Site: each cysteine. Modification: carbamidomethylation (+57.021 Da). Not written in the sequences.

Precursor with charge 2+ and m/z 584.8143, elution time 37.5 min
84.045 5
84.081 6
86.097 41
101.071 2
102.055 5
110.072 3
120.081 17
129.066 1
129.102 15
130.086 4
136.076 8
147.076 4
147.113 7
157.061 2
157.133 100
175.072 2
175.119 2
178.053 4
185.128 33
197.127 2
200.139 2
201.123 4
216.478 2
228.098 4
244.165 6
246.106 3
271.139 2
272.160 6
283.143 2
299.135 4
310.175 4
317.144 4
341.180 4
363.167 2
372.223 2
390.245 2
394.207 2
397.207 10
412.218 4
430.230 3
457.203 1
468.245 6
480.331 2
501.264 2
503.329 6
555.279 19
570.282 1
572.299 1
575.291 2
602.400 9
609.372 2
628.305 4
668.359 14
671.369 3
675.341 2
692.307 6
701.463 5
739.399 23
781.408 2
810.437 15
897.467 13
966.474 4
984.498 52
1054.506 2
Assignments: {"y1": 147.113, "y2": 310.175, "y3": 397.207, "y4": 468.245, "y5": 555.279, "y6": 668.359, "y7": 739.399, "y8": 810.437, "y9": 897.467, "y10": 984.498, "b2": 185.128, "b3": 272.160, "b5": 430.230, "b6": 501.264, "y1-H2O": 129.102, "y1-NH3": 130.086, "b4-H2O": 341.180, "b5-H2O": 412.218, "a2": 157.133, "a3": 244.165, "internal SS-CO": 147.076, "internal SS-H2O": 157.061, "internal SS": 175.072, "internal IS": 201.123, "internal SSAA": 317.144, "imm. K-NH3": 84.081, "imm. L/I": 86.097, "imm. Y": 136.076}
Proposed sequence: AISSAALSASYK, high
Modified residues: none | Elemental formula: C51H85N13O18 | Calculated monoisotopic mass: 1167.6136 Da | Error: +0.4 ppm | Protein: Apolipoprotein B-100 (APOB, P04114)

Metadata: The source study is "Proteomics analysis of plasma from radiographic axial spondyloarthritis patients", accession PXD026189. In terms of species, the sample is from Homo sapiens. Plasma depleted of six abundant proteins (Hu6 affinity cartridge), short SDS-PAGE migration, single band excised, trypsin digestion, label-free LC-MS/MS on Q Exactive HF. Recorded for this sample: material: depleted plasma; time: baseline; treatment: none (pre-treatment); clinical group: axial spondyloarthritis, responder. The proteins underwent trypsin digestion. Spectra were acquired on Q Exactive HF.